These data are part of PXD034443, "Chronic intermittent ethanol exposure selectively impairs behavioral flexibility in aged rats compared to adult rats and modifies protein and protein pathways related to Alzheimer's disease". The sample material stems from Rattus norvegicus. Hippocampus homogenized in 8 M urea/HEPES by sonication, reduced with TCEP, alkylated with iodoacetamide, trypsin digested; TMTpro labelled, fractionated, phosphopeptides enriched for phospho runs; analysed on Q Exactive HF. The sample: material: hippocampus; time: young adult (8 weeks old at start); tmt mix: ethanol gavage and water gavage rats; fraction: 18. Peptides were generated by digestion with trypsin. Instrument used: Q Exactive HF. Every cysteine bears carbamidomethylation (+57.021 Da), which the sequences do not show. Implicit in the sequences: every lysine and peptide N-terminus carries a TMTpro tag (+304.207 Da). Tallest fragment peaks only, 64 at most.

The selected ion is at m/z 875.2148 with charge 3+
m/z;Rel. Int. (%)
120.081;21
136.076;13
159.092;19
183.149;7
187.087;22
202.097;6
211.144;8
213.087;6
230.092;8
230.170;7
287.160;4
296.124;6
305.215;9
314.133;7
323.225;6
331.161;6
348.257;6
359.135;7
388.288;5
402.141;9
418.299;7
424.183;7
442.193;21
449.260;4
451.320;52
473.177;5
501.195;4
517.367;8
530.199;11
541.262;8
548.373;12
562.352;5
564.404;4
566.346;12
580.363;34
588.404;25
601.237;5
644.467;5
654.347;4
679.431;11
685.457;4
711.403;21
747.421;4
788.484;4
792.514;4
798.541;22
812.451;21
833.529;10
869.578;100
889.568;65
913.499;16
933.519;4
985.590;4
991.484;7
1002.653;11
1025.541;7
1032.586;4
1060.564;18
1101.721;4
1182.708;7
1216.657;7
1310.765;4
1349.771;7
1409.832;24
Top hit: LVAPLAPDTQVLVIPLLDK, very strong, 99%
Molecular formula: C111[13C]14H213N23[15N]4O32 | Explained intensity: 54% | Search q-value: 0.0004 | Protein's organism: Rattus norvegicus | Observed mass: 2622.623 Da
Ions assigned: 183.149 = internal-PL-CO, 211.144 = internal-PL, 213.087 = internal-PD, 296.124 = internal-PDT-H2O, 305.215 = intact tag, 314.133 = internal-PDT, 418.299 = b1+, 442.193 = internal-PDTQ, 451.320 = y1+, 517.367 = b2+, 541.262 = internal-PDTQV, 566.346 = y2+, 588.404 = b3+, 654.347 = internal-PDTQVL, 679.431 = y3+, 685.457 = b4+, 792.514 = y4+, 798.541 = b5+, 869.578 = b6+, 889.568 = y5+, 1002.653 = y6+, 1101.721 = y7+, 1182.708 = b9+, 1310.765 = b10+, 1409.832 = b11+